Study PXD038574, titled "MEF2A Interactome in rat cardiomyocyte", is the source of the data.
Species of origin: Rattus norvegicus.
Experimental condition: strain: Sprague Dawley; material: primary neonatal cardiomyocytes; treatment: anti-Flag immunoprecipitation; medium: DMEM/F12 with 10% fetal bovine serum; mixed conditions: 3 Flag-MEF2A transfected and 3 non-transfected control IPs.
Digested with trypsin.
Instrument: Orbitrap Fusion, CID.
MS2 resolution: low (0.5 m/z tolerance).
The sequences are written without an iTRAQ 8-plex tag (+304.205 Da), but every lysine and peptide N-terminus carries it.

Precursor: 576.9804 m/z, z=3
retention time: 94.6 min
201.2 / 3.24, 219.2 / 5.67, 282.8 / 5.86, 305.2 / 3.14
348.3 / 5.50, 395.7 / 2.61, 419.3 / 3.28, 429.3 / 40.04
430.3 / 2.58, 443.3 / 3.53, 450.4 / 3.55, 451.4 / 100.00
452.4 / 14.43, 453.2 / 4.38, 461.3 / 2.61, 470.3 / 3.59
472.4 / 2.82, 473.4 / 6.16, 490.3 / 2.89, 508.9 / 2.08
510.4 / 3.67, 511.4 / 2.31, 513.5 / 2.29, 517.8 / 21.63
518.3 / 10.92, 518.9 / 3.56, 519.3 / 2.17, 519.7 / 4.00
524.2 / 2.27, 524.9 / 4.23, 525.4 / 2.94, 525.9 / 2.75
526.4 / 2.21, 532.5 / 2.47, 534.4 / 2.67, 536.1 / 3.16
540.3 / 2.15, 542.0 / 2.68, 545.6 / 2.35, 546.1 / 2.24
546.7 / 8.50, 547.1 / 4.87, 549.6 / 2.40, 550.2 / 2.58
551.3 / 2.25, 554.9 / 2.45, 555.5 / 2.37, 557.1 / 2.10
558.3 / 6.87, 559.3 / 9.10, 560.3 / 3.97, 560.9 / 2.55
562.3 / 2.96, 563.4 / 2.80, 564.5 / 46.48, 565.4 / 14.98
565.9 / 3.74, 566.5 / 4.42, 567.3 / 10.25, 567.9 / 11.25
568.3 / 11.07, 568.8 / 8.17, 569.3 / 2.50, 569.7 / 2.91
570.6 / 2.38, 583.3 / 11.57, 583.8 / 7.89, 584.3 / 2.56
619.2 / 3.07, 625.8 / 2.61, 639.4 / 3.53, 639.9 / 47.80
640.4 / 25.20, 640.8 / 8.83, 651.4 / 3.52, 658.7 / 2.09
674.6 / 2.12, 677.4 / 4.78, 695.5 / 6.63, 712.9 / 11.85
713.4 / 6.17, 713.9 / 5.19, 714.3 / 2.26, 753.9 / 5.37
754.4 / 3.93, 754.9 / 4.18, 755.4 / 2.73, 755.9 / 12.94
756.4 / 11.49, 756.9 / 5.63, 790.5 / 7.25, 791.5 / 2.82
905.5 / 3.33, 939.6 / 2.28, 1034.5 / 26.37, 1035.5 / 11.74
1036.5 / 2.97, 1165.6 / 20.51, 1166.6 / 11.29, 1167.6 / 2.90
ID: NEEIDEMIK
Reliability: very strong, 99%
PTMs: only the fixed ones
Molecular formula: C60[13C]14H125N17[15N]2O25S
Calculated mass: 1727.9225 Da
Backbone bonds with an ion: 7 of 8
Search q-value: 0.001
From protein: Myosin regulatory light chain 2, ventricular/cardiac muscle isoform (Myl2, P08733)
Residues: 63-71
Protein's organism: Rattus norvegicus
Order not shown by the fragments: none
Peak annotations: 419.3 b1, 451.4 y1, 452.4 y1 isotope, 517.8 b6^2 or y6-18^2, 564.5 y2, 565.4 y2 isotope, 583.3 b7^2, 639.9 b8^2, 677.4 b3, 695.5 y3, 790.5 b4, 791.5 b4 isotope, 905.5 b5, 939.6 y5, 1034.5 b6, 1035.5 b6 isotope, 1165.6 b7, 1166.6 b7 isotope